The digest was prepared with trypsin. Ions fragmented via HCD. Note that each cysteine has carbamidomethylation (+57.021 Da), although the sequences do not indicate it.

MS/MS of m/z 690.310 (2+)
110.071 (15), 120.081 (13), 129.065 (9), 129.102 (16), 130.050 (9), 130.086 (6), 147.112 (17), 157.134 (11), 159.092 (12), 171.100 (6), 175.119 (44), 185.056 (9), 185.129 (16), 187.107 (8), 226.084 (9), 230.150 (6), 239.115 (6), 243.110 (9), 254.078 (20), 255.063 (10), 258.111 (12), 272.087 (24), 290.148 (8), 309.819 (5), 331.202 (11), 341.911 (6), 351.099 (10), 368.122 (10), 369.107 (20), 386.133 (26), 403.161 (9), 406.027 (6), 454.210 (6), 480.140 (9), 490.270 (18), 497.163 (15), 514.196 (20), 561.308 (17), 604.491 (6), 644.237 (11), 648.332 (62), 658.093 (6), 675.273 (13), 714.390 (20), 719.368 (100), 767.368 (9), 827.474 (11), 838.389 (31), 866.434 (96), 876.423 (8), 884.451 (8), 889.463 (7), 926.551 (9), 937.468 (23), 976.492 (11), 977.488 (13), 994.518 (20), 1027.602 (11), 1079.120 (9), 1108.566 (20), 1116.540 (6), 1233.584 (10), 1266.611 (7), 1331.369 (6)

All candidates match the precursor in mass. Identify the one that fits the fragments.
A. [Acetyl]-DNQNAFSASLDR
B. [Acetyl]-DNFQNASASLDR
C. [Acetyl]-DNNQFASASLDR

C, namely [Acetyl]-DNNQFASASLDR. b and y ions matched in the spectrum: 8 for A, 7 for B and 10 for C.

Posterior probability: 99%
Peak identities: y1 +R at 175.12, y2 +D at 290.15, y4 +SL at 490.27, y5 +A at 561.31, y6 +S at 648.33, y7 +A at 719.37, y8 +F at 866.43, b2 +[Acetyl]-DN at 272.09, b3 +N at 386.13, b4 +Q at 514.20, y9-H2O at 976.49, b2-H2O at 254.08, b2-NH3 at 255.06, b3-H2O at 368.12, b3-NH3 at 369.11, b4-NH3 at 497.16, b5-NH3 at 644.24, a1 at 130.05, internal NQ at 243.11, Imm-F at 120.08, y9-H2O isotope at 977.49